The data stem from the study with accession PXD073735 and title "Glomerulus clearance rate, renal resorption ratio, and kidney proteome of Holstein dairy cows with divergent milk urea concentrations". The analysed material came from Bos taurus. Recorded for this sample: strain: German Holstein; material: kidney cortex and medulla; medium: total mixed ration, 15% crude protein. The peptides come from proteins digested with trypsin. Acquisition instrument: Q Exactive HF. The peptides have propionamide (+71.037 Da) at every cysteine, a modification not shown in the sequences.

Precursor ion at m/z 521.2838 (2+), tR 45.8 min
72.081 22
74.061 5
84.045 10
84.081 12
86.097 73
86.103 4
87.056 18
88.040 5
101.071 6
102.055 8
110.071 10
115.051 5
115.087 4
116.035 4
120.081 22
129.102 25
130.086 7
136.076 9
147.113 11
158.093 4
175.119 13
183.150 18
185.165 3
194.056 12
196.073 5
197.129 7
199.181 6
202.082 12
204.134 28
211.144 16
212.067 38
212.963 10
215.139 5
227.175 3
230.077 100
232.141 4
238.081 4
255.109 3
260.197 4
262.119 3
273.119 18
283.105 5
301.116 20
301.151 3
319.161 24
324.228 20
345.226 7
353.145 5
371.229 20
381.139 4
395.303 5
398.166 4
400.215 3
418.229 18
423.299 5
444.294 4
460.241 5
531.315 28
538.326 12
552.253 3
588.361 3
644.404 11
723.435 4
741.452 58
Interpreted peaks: 72.081 [Imm-V]; 84.081 [Imm-K-NH3]; 86.097 [Imm-L/I]; 87.056 [Imm-N]; 88.040 [a1]; 116.035 [b1]; 129.102 [y1-H2O]; 130.086 [y1-NH3]; 147.113 [y1]; 183.150 [internal PI-CO]; 199.181 [internal IL-CO]; 202.082 [a2]; 204.134 [y2]; 211.144 [internal PI]; 212.067 [b2-H2O]; 227.175 [internal IL]; 230.077 [b2]; 273.119 [a3]; 283.105 [b3-H2O]; 301.116 [b3]; 301.151 [y3-H2O]; 319.161 [y3]; 324.228 [internal PIL]; 371.229 [y7(2+)]; 381.139 [b4-NH3]; 398.166 [b4]; 400.215 [y4-H2O]; 418.229 [y4]; 423.299 [internal PILV]; 531.315 [y5]; 538.326 [internal PILVD]; 644.404 [y6]; 723.435 [y7-H2O]; 741.452 [y7]
Shortlist:
1) [Formyl]-SNAPILVDGK, probability 0.85
2) something unlisted, probability 0.15
Matched intensity: 77%
Protein: Glucose-6-phosphate isomerase (GPI, Q3ZBD7)
Protein positions: 107-116
Organism: Bos taurus
Measured neutral mass: 1040.553 Da
Residues the ladder does not order: none